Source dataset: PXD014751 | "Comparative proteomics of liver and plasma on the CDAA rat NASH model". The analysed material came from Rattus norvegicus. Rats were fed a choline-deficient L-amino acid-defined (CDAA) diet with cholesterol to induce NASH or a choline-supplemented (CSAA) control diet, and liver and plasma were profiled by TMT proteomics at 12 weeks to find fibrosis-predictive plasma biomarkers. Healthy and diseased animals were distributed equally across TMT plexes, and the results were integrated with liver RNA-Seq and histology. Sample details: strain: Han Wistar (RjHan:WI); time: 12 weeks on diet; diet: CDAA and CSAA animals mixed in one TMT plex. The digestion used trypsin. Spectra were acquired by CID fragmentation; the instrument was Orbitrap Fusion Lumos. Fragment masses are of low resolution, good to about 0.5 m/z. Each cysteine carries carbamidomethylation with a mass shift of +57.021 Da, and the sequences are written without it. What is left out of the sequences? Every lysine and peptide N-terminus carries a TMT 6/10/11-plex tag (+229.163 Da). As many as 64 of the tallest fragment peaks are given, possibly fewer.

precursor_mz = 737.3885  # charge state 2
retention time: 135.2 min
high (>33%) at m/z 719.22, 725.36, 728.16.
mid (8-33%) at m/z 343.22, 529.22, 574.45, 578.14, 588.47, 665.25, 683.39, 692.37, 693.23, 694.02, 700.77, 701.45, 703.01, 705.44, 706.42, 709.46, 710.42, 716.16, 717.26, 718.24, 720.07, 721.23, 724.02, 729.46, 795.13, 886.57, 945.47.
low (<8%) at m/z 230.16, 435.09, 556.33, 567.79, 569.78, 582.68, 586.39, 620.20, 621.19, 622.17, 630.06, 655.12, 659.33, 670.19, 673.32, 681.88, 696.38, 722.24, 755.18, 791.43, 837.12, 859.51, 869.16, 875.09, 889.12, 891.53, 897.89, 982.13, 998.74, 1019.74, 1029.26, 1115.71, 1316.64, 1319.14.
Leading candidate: ENDELDIQLR
How sure: high, 90%
Chemical formula: C59[13C]4H105N16[15N]O23 | Mass error: -3.3 ppm | Intensity explained: 24% | Bond coverage: 4 of 9 | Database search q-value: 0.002 | Species: Rattus norvegicus | Precursor neutral mass: 1472.762 Da | Stretches of unproven order: N2-D3, L5-D6, I7-R10
Interpreted peaks: 728.16 (precursor-H2O++), 945.47 (b6), 529.22 (y4), 717.26 (b4), 886.57 (y7), 588.47 (b3), 718.24 (b4 M+1), 1115.71 (y9)